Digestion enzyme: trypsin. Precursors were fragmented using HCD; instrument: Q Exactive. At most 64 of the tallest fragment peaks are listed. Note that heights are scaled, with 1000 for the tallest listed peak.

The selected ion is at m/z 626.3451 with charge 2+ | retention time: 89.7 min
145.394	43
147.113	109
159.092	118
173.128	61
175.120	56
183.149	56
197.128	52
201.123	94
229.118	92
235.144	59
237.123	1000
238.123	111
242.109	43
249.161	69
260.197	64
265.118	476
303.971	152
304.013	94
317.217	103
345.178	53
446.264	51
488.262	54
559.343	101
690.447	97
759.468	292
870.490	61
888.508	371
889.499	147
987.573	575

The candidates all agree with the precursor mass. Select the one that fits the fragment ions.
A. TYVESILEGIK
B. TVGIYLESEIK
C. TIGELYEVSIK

Choose A, TYVESILEGIK.

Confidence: 0.99
Ion assignments: a2 237.123 | y9 987.573 | b2 265.118 | y8 888.508 | y7 759.468 | y1 147.113 | y3 317.217 | y5 559.343 | int. SI 201.123 | int. VE 229.118 | y2 260.197 | y8-H2O 870.490 | int. SI-CO 173.128 | y4 446.264